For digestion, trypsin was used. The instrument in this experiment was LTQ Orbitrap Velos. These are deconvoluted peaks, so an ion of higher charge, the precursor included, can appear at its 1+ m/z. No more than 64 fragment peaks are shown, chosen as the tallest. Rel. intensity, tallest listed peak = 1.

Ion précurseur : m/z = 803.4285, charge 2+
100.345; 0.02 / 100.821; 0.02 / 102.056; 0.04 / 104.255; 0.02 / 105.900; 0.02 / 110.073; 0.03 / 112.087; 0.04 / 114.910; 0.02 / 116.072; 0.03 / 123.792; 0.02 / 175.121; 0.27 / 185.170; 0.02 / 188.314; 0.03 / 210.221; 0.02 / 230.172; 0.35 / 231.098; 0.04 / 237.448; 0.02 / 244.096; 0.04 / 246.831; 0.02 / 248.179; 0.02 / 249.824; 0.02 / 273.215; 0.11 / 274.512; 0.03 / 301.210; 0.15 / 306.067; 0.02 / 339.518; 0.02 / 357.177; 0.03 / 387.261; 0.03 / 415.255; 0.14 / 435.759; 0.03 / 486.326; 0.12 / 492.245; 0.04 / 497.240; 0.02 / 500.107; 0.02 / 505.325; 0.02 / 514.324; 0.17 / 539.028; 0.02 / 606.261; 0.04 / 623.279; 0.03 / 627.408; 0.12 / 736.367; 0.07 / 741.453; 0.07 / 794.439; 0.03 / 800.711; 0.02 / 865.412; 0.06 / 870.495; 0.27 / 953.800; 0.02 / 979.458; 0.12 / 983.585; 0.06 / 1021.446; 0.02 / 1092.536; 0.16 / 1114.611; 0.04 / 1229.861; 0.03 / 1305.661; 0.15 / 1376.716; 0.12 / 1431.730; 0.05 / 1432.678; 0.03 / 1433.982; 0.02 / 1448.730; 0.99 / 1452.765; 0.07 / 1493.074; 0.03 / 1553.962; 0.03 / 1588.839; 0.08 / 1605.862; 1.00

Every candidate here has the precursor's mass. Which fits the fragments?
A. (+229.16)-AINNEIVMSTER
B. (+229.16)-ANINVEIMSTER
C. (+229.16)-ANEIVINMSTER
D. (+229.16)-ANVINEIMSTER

Answer D: (+229.16)-ANVINEIMSTER.

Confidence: 99%
Fragment annotation: 102.056 [imm(E)] | 112.087 [imm(R-NH3)] | 175.121 [y1+] | 230.172 [whole tag] | 273.215 [a1+] | 301.210 [b1+] | 357.177 [internal INE] | 387.261 [a2+] | 415.255 [b2+] | 486.326 [a3+] | 492.245 [y4+] | 514.324 [b3+] | 606.261 [y5-NH3+] | 623.279 [y5+] | 627.408 [b4+] | 736.367 [y6+] | 741.453 [b5+] | 794.439 [p-H2O++] | 865.412 [y7+] | 870.495 [b6+] | 979.458 [y8+] | 983.585 [b7+] | 1092.536 [y9+] | 1114.611 [b8+] | 1305.661 [y11+] | 1431.730 [b11+] | 1605.862 [p+]